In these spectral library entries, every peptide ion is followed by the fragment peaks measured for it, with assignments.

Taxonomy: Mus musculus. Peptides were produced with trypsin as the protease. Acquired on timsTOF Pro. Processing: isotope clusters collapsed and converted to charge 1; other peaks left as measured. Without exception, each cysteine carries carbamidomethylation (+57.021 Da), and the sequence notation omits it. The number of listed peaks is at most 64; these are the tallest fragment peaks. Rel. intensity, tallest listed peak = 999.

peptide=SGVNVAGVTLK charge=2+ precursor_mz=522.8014
m/z: 228.131; height: 141 / m/z: 258.126; height: 128 / m/z: 258.149; height: 121 / m/z: 282.175; height: 50 /
m/z: 295.137; height: 75 / m/z: 311.167; height: 134 / m/z: 342.172; height: 148 / m/z: 343.236; height: 275; id: y3-H2O /
m/z: 358.166; height: 243; id: b4 / m/z: 412.222; height: 101 / m/z: 428.251; height: 90 / m/z: 460.309; height: 118; id: y4 /
m/z: 508.256; height: 96 / m/z: 511.266; height: 87 / m/z: 517.341; height: 81; id: y5 / m/z: 518.336; height: 88 /
m/z: 526.267; height: 109 / m/z: 541.330; height: 81 / m/z: 543.203; height: 51 / m/z: 580.344; height: 106 /
m/z: 588.370; height: 999; id: y6 / m/z: 590.338; height: 77 / m/z: 591.280; height: 16 / m/z: 596.338; height: 104 /
m/z: 638.345; height: 106 / m/z: 655.369; height: 113 / m/z: 667.352; height: 76; id: b8-NH3 / m/z: 684.371; height: 59; id: b8 /
m/z: 687.441; height: 201; id: y7 / m/z: 714.381; height: 96 / m/z: 744.439; height: 99 / m/z: 753.456; height: 106 /
m/z: 767.418; height: 72; id: b9-H2O / m/z: 783.474; height: 81; id: y8-H2O / m/z: 784.472; height: 85; id: y8-NH3 / m/z: 794.436; height: 98 /
m/z: 799.420; height: 81 / m/z: 801.485; height: 960; id: y8 / m/z: 803.480; height: 194 / m/z: 815.449; height: 129 /
m/z: 855.488; height: 106 / m/z: 879.451; height: 141 / m/z: 900.544; height: 82; id: y9 / m/z: 928.514; height: 119 /
m/z: 930.455; height: 106 / m/z: 941.173; height: 66 / m/z: 941.537; height: 56
Match probability: 99%

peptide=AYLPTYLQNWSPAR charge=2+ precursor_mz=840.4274
m/z: 199.102; height: 25 / m/z: 235.105; height: 32; id: b2 / m/z: 243.130; height: 23 / m/z: 349.196; height: 28 /
m/z: 428.171; height: 26 / m/z: 430.234; height: 38; id: y4 / m/z: 450.183; height: 27 / m/z: 459.230; height: 22 /
m/z: 475.257; height: 29; id: YLPT internal / m/z: 482.191; height: 22 / m/z: 505.267; height: 30 / m/z: 523.259; height: 38 /
m/z: 530.275; height: 24 / m/z: 553.459; height: 26 / m/z: 559.179; height: 33 / m/z: 559.223; height: 26 /
m/z: 560.337; height: 22 / m/z: 568.779; height: 31 / m/z: 578.267; height: 27 / m/z: 616.321; height: 48; id: y5 /
m/z: 637.366; height: 24 / m/z: 658.826; height: 34 / m/z: 664.374; height: 64 / m/z: 684.368; height: 34 /
m/z: 694.322; height: 32 / m/z: 711.363; height: 31 / m/z: 717.378; height: 59 / m/z: 718.354; height: 35 /
m/z: 723.383; height: 139; id: y12(2+) / m/z: 723.874; height: 88 / m/z: 730.357; height: 70; id: y6 / m/z: 735.395; height: 29 /
m/z: 774.317; height: 23 / m/z: 776.376; height: 24 / m/z: 795.440; height: 23 / m/z: 799.171; height: 22 /
m/z: 810.402; height: 27 / m/z: 830.422; height: 55 / m/z: 842.395; height: 44 / m/z: 858.421; height: 200; id: y7 /
m/z: 873.486; height: 23 / m/z: 880.670; height: 24 / m/z: 893.375; height: 29 / m/z: 928.525; height: 26 /
m/z: 965.481; height: 31 / m/z: 971.507; height: 218; id: y8 / m/z: 1014.558; height: 23 / m/z: 1027.851; height: 23 /
m/z: 1033.579; height: 22 / m/z: 1054.481; height: 22 / m/z: 1076.159; height: 23 / m/z: 1080.537; height: 45 /
m/z: 1097.563; height: 31 / m/z: 1105.552; height: 42 / m/z: 1117.560; height: 27; id: y9-NH3 / m/z: 1134.575; height: 40; id: y9 /
m/z: 1135.566; height: 50 / m/z: 1236.630; height: 51 / m/z: 1246.597; height: 22 / m/z: 1332.666; height: 999; id: y11 /
m/z: 1465.674; height: 35 / m/z: 1531.937; height: 21 / m/z: 1634.821; height: 59 / m/z: 1679.829; height: 135
Match probability: 99%